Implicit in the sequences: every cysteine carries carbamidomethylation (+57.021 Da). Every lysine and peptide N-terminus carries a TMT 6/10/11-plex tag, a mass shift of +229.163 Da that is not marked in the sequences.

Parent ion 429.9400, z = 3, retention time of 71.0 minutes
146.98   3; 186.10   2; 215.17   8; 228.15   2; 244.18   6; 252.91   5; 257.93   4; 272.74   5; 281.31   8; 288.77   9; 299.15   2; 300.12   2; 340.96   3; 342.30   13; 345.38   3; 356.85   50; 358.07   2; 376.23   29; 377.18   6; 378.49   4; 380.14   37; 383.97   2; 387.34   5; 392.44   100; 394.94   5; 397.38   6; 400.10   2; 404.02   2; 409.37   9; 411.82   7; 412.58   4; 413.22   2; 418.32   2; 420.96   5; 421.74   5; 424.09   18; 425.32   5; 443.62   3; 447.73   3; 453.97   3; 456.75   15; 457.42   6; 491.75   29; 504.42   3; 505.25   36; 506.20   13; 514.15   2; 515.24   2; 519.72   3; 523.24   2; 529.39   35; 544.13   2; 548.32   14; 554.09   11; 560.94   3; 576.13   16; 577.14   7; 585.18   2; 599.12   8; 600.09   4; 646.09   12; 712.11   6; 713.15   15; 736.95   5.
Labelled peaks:
ion	m/z
y1 +K	376.23
y2 +E	505.25
y3 +A	576.13
y3++	288.77
y5++ +QL	409.37
b3 +LQQ	599.12
b4++ +L	356.85
b5++ +A	392.44
b6++ +E	456.75
parent-H2O+++	424.09
y1 isotope	377.18
y2 isotope	506.20
y3 isotope	577.14
b3 isotope	600.09
Top hit: LQQLAEK
Certainty: high, 95%
Competing matches: none close
Modifications: only the fixed ones | Error: +1.4 ppm | Backbone bonds with an ion: 5 of 6 | Precursor neutral mass: 1286.798 Da

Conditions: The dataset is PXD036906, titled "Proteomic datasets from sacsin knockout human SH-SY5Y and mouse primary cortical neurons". Species of origin: Mus musculus. Proteolytic enzyme: trypsin. Note that fragmentation was by CID. Fragment masses are of low resolution, good to about 0.5 m/z.